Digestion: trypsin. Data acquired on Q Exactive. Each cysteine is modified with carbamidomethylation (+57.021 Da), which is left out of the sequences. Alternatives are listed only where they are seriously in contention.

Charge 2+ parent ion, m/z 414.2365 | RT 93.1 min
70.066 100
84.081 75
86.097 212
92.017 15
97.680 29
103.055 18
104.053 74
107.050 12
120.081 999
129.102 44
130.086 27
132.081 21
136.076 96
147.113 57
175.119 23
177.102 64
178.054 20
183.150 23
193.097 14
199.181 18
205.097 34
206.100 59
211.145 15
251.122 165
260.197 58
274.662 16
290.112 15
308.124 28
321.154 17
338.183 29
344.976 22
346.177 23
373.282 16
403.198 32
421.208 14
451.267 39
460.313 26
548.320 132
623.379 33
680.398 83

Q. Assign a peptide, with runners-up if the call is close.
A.
1. FGYSLLK (prob. 0.99)

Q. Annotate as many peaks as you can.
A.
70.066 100 ?
84.081 75 imm(K-NH3)
86.097 212 imm(L/I)
92.017 15 ?
97.680 29 ?
103.055 18 ?
104.053 74 ?
107.050 12 ?
120.081 999 imm(F)
129.102 44 y1-H2O
130.086 27 y1-NH3
132.081 21 ?
136.076 96 imm(Y)
147.113 57 y1
175.119 23 ?
177.102 64 a2
178.054 20 ?
183.150 23 ?
193.097 14 ?
199.181 18 ?
205.097 34 b2
206.100 59 ?
211.145 15 ?
251.122 165 ?
260.197 58 y2
274.662 16 ?
290.112 15 int GYS-H2O
308.124 28 int GYS
321.154 17 ?
338.183 29 ?
344.976 22 ?
346.177 23 ?
373.282 16 y3
403.198 32 ?
421.208 14 int GYSL
451.267 39 ?
460.313 26 y4
548.320 132 ?
623.379 33 y5
680.398 83 y6

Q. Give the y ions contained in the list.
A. y1, y2, y3, y4, y5 and y6.

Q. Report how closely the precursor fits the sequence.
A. The error is -0.5 ppm, given a calculated m/z of 414.2367.

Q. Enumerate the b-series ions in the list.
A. b2.

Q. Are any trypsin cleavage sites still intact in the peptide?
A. Zero missed sites.